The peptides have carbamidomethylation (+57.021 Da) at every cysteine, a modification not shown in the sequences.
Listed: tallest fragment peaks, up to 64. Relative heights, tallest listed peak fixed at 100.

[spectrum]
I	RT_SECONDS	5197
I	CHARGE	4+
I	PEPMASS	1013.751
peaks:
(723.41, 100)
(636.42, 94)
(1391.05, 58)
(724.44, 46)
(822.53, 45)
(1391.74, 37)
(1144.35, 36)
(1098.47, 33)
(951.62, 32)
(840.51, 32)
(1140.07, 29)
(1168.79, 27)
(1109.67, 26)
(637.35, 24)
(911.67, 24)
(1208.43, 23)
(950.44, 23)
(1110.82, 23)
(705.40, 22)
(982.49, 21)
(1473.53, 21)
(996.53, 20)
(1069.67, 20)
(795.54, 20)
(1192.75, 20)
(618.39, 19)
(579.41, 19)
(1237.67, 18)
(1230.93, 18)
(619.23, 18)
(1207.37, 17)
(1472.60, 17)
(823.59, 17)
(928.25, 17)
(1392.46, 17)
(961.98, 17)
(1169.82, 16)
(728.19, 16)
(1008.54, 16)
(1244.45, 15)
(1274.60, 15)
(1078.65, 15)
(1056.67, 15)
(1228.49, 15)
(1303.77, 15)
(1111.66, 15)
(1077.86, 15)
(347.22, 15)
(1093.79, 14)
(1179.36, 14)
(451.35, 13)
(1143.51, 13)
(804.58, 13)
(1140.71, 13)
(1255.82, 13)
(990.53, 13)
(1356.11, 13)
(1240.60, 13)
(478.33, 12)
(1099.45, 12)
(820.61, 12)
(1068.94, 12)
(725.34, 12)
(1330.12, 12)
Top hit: SVQVLIDGDKLPITYGAQDISAHDDGAYTGEVSGTMLSK
Estimated confidence: fairly high, 90%
Modified residues: none | Formula: C175H279N45O63S | Theoretical neutral mass: 4050.9732 Da | Bonds covered: 12 of 38 | Source protein: Triosephosphate isomerase (tpiA, U1GGV1) | Location: 54-92 | Order not shown by the fragments: S1-L11, P12-A22, H23-A27, L37-K39
Fragment assignments:
| m/z | ion |
|---|---|
| 347.22 | y3 |
| 478.33 | y4 |
| 579.41 | y5 |
| 618.39 | y6-H2O |
| 636.42 | y6 |
| 637.35 | y6 13C |
| 705.40 | y7-H2O |
| 723.41 | y7 |
| 724.44 | y7 13C |
| 795.54 | b8-NH3 |
| 822.53 | y8 |
| 823.59 | y8 13C |
| 951.62 | y9 |
| 1008.54 | y10 |
| 1077.86 | y21(2+) or b31(3+) |
| 1109.67 | y11 |
| 1110.82 | y11 13C |
| 1140.71 | a11 |
| 1143.51 | b22(2+) |
| 1168.79 | b11 |
| 1169.82 | b11 13C |
| 1391.05 | b27(2+) |
| 1472.60 | b28(2+) |

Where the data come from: The origin of the sample is Cutibacterium granulosum DSM 20700. Peptides were generated by digestion with trypsin. The peptide ions were fragmented by CID; the mass spectrometer was Orbitrap Fusion Lumos. Fragment masses are of low resolution, good to about 0.5 m/z.